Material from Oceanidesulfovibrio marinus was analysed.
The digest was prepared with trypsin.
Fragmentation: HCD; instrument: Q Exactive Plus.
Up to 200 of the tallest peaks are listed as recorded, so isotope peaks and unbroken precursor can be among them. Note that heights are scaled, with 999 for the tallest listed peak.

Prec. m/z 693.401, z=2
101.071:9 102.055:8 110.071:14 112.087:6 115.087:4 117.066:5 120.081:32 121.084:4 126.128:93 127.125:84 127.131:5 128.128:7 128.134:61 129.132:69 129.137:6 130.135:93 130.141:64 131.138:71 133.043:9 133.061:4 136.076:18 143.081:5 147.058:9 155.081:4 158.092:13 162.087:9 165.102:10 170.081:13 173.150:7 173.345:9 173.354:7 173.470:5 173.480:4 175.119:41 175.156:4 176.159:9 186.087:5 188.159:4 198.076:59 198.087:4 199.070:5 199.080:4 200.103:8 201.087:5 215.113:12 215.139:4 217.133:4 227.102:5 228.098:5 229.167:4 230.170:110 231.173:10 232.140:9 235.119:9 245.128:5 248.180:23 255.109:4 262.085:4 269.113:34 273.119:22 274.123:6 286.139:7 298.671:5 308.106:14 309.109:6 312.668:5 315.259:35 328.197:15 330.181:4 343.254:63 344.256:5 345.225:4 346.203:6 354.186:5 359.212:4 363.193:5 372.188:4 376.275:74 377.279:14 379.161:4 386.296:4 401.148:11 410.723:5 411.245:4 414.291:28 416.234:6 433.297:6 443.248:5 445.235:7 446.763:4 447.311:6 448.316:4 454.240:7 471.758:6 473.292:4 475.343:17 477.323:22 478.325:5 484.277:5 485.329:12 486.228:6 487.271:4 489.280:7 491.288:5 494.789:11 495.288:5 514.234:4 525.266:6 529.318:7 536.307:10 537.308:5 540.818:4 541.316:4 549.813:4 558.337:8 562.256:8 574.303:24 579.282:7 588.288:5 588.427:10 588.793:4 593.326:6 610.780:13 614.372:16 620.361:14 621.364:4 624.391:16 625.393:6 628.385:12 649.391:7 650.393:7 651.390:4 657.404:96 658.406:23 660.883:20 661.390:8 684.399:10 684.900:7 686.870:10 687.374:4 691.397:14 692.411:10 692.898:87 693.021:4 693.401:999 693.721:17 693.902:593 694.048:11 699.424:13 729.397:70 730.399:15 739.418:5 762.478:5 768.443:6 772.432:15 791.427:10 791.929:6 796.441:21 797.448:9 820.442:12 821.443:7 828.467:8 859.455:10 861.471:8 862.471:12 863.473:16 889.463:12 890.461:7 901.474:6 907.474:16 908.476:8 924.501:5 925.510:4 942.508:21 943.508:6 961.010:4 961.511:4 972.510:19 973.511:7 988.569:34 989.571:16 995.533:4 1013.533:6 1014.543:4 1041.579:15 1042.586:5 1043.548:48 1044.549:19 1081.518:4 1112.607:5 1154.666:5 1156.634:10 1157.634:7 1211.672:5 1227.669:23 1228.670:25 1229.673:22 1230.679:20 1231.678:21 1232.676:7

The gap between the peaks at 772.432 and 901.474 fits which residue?
For a gap of 129.042, the match is glutamate (E), with residue mass 129.043.

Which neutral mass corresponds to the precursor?
1384.787 Da, where the mass equals 2 times (m/z − 1.00728).

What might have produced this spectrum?
(+229.16)-IAAEDVGGVLGR
Confidence: firm
Alternative assignments: nothing close

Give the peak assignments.
102.055 immonium E
112.087 immonium R-17
126.128 tag reporter
127.125 tag reporter
127.131 tag reporter
128.128 tag reporter
128.134 tag reporter
129.132 tag reporter
129.137 tag reporter
130.135 tag reporter
130.141 tag reporter
131.138 tag reporter
158.092 y1-17
175.119 y1
215.113 y2-17
230.170 whole tag
231.173 whole tag 13C
232.140 y2
315.259 a1
328.197 y3-17
343.254 b1
344.256 b1 13C
345.225 y3
386.296 a2
414.291 b2
485.329 b3
558.337 y6
614.372 b4
657.404 y7
658.406 y7 13C
684.399 precursor-18^2+
684.900 precursor-18^2+ 13C
693.401 precursor^2+
693.902 precursor^2+ 13C
729.397 b5
730.399 b5 13C
772.432 y8
828.467 b6
901.474 y9
924.501 b8-18
925.510 b8-18 13C
942.508 b8
943.508 b8 13C
972.510 y10
973.511 y10 13C
1041.579 b9
1042.586 b9 13C
1043.548 y11
1044.549 y11 13C
1154.666 b10
1211.672 b11

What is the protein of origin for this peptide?
Probable chemoreceptor glutamine deamidase CheD (cheD, A0ABX6NEN8), residues 140 to 151 (other genes whose proteins hold it: 1).

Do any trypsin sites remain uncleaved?
Zero.

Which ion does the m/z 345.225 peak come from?
Identity of m/z 345.225: y3 - the last 3 residues (LGR), charge 1+.

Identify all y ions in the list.
y1, y2, y3, y6, y7, y8, y9, y10 and y11.